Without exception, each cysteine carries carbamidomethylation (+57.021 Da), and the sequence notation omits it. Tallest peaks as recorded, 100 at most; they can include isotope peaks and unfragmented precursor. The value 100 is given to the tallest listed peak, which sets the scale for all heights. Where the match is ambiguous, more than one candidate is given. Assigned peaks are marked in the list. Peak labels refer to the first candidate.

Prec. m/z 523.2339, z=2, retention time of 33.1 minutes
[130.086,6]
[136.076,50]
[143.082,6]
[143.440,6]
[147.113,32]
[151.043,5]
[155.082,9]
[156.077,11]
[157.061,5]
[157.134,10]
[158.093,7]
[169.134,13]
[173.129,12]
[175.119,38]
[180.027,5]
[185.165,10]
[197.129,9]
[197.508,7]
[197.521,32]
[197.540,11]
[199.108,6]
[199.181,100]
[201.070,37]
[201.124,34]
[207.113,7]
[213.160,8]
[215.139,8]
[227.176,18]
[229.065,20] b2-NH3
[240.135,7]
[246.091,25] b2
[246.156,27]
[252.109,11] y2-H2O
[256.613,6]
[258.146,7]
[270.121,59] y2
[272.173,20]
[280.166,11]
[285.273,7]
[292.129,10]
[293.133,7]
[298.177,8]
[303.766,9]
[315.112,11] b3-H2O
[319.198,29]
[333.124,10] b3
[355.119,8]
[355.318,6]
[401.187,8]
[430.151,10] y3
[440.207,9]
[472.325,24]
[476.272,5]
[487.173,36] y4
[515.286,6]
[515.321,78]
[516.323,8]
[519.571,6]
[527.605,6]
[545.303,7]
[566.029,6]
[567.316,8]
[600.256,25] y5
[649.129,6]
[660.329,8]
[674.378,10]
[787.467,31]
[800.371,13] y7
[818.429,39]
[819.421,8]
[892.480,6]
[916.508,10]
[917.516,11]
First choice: MNSLLGCHN (0.99)
Modifications: only the fixed ones; Chemical formula: C41H68N14O14S2; Calculated mass: 1044.4481 Da; Error: +4.9 ppm; Matched intensity: 19%; Bonds covered: 6 of 8; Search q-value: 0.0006

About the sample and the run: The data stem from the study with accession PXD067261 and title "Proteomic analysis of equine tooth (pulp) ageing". Species sampled: Equus caballus. The proteins were cleaved with trypsin. Instrument for these spectra: Q Exactive HF.